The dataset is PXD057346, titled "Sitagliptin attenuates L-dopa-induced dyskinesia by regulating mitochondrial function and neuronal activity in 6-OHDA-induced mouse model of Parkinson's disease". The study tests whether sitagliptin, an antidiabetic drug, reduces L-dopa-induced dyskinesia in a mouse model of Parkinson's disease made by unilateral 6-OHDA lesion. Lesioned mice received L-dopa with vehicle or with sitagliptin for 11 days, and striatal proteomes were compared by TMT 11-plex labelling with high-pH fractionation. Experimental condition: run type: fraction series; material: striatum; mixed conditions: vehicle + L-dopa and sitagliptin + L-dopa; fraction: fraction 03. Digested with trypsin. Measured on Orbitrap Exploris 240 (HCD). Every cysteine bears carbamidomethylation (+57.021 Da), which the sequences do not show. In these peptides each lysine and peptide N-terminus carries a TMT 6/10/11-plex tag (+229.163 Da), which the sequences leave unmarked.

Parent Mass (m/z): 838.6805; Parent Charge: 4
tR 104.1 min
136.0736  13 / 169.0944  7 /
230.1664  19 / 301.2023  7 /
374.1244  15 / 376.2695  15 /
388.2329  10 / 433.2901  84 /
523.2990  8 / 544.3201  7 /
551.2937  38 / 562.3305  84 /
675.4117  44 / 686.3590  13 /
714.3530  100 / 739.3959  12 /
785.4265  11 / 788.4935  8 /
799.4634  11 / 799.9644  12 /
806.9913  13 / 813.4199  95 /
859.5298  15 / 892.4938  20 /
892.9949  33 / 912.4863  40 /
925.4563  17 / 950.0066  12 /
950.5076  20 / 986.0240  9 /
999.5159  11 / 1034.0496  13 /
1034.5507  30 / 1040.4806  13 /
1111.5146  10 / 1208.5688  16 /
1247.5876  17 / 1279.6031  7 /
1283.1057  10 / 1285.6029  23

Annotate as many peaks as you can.
y1 +K 376.2695
y2 +G 433.2901
y3 +E 562.3305
y4 +L 675.4117
y5 +L 788.4935
y6 +A 859.5298
y13^2 799.4634
y15^2 +GE 892.4938
y16^2 +N[+0.9840] 950.0066
y18^2 +PA 1034.0496
b1 +A 301.2023
b2 +S 388.2329
b3 +Y 551.2937
b4 +Y 714.3530
b5 +V 813.4199
b6 +V 912.4863
b7 +S 999.5159
b10 +GND 1285.6029
y3-18 544.3201
a3 523.2990
a4 686.3590
a5 785.4265
int. PA 169.0944
int. SGND 374.1244
imm(Y) 136.0736
tag ion 230.1664
y13^2+i 799.9644
y15^2+i 892.9949
y16^2+i 950.5076
y18^2+i 1034.5507

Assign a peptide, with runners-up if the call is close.
ASYYVVSGNDPAN[+0.9840]GEPSRAVLDALLEGK, probability 95%

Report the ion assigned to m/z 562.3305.
m/z 562.3305 is labelled y3, which refers to the last 3 residues (EGK), charge 1+.